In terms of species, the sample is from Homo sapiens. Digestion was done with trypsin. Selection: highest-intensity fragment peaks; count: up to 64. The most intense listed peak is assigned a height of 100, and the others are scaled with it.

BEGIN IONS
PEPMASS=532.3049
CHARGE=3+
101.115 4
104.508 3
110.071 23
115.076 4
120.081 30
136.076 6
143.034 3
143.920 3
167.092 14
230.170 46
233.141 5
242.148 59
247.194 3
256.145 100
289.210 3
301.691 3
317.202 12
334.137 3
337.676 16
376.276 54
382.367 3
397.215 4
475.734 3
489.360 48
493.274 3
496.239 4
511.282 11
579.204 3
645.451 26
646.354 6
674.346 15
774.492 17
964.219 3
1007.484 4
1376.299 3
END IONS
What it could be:
1. (tmt)-SH(cam)YFEGVLK(tmt) - 90%
Modifications: a TMT 6/10/11-plex tag on the N-terminus, carbamidomethylation on H2 and a TMT 6/10/11-plex tag on K9
Precursor mass error: +0.5 ppm
Matched intensity: 78%
Bond coverage: 8 of 8
Protein match: 5'-AMP-activated protein kinase subunit gamma-1 (PRKAG1, P54619)
Protein positions: 270-278
Neutral mass: 1593.893 Da
Annotated peaks:
immonium H	110.071
immonium F	120.081
immonium Y	136.076
cleaved tag	230.170
b2 2+	256.145
a1	289.210
b1	317.202
internal FEG	334.137
b3 2+	337.676
y1	376.276
b5 2+	475.734
y2	489.360
b2-H2O	493.274
b2	511.282
y4	645.451
a3	646.354
b3	674.346
y5	774.492
b6	1007.484